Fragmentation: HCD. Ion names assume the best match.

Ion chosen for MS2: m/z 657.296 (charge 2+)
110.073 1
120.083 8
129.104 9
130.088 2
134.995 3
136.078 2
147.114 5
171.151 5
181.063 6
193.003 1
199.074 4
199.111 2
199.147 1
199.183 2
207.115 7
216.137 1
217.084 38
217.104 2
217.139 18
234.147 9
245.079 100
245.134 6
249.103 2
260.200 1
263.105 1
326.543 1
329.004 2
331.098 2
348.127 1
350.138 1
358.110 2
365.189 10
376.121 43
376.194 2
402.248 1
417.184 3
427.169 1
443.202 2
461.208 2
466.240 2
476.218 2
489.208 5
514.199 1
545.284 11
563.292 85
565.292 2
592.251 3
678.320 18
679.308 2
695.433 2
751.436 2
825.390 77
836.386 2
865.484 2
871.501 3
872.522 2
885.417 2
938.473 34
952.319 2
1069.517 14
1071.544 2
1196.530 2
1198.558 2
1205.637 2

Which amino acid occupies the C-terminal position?
Lysine (K)

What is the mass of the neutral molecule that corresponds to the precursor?
The expression (m/z − 1.00728) × 2 evaluates to 1312.577 Da.

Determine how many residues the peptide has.
Residues: 11.

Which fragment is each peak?
  245.079 b(2)
  563.292 y(5)
  825.390 y(7)
  376.121 b(3)
  217.084 a(2)
  938.473 y(8)
  217.139 MI-CO internal
  678.320 y(6)
  1069.517 y(9)
  545.284 y(5)-H2O
  365.189 y(3)
  129.104 y(1)-H2O
  234.147 y(2)
  120.083 F immonium
  245.134 MI internal
  147.114 y(1)
  489.208 b(4)
  417.184 PTMS internal
  358.110 b(3)-H2O
  199.111 PT internal
  466.240 y(4)
  376.194 IFD internal
  1198.558 y(10)
  461.208 a(4)
  130.088 y(1)-NH3
  263.105 FD internal
  216.137 y(2)-H2O
  348.127 a(3)

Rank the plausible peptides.
DEMIFDPTMSK (very high)

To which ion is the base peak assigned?
m/z 245.079 is assigned as b(2), that is, the first 2 residues (DE), charge 1+.

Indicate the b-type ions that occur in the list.
b2, b3 and b4.